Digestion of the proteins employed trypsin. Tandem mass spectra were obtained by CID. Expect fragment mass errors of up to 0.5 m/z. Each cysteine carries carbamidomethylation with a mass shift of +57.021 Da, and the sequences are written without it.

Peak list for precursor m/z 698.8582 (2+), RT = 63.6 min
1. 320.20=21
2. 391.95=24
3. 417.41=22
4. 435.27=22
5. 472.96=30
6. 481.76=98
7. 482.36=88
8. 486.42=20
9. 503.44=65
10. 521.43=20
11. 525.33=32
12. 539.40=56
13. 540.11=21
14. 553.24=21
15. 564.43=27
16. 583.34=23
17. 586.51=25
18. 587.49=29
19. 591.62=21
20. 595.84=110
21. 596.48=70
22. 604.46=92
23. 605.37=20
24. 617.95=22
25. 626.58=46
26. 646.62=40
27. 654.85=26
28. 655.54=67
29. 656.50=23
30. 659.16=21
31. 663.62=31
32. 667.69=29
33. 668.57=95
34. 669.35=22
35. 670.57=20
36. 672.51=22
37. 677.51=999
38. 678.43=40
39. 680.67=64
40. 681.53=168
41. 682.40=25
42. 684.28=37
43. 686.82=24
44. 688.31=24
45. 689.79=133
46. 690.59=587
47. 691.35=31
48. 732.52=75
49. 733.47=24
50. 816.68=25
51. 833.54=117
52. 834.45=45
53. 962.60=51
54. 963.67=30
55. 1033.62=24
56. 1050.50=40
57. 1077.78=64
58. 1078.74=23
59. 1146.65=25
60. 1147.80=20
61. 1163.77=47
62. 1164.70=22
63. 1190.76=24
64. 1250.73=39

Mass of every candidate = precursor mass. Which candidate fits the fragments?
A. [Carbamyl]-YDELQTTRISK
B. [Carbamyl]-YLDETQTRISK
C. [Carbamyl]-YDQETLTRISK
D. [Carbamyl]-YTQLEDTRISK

Answer: B ([Carbamyl]-YLDETQTRISK).

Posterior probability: 0.85
Ion assignments:
503.44 → y4
604.46 → y5
732.52 → y6
833.54 → y7
962.60 → y8
481.76 → y8++
539.40 → y9++
1190.76 → y10
595.84 → y10++
320.20 → b2
435.27 → b3
564.43 → b4
1050.50 → b8
1163.77 → b9
1250.73 → b10
486.42 → y4-NH3
586.51 → y5-H2O
1033.62 → b8-NH3
1146.65 → b9-NH3
689.79 → parent-H2O++
605.37 → y5 iso1
733.47 → y6 iso1
834.45 → y7 iso1
963.67 → y8 iso1
1147.80 → b9-NH3 iso1
1164.70 → b9 iso1